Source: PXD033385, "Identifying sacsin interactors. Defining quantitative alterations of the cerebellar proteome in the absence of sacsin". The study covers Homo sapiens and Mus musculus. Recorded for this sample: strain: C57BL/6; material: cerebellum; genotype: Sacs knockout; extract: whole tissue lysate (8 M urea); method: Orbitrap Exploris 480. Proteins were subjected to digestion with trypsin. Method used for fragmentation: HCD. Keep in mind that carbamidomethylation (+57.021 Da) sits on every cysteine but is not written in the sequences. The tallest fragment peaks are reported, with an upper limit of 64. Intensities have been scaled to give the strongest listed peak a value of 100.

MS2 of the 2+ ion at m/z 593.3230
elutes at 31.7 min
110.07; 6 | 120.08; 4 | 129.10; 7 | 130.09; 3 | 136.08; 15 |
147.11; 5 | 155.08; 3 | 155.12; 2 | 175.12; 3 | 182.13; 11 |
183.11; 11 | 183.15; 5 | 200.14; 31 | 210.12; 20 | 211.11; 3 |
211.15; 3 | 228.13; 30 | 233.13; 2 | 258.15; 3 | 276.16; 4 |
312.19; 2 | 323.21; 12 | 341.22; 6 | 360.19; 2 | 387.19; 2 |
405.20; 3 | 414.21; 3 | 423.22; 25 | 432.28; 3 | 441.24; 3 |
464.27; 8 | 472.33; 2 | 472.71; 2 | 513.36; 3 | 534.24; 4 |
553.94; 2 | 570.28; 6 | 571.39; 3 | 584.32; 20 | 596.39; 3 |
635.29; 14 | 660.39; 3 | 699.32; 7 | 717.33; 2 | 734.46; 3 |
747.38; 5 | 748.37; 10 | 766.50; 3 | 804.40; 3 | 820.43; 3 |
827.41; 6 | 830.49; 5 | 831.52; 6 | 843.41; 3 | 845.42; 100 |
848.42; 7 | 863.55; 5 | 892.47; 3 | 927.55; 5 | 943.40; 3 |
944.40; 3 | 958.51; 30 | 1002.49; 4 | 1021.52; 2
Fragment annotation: [(147.11, "y1"), (276.16, "y2"), (405.20, "y3"), (534.24, "y4"), (635.29, "y5"), (748.37, "y6"), (845.42, "y7"), (423.22, "y7++"), (958.51, "y8"), (228.13, "b2"), (341.22, "b3"), (129.10, "y1-H2O"), (130.09, "y1-NH3"), (258.15, "y2-H2O"), (387.19, "y3-H2O"), (827.41, "y7-H2O"), (414.21, "y7-H2O++"), (210.12, "b2-H2O"), (211.11, "b2-NH3"), (323.21, "b3-H2O"), (892.47, "b8-H2O"), (1021.52, "b9-H2O"), (200.14, "a2"), (584.32, "precursor-H2O++"), (183.15, "internal IP-CO"), (211.15, "internal IP"), (312.19, "internal PLT"), (441.24, "internal PLTE"), (570.28, "internal PLTEE"), (699.32, "internal PLTEEE")]
Match: QVIPLTEEEK, probability 99%
Elemental formula: C52H88N12O19; Monoisotopic mass: 1184.6289 Da; Mass error: +2.2 ppm; Order not shown by the fragments: Q1-V2
Probable co-eluting peptide: YQDRLATPGLM(ox)IRPK, 3+, precursor 592.33. Ions: y5 660.39, b6 747.38, y7 830.49, b7 848.42, b9 1002.49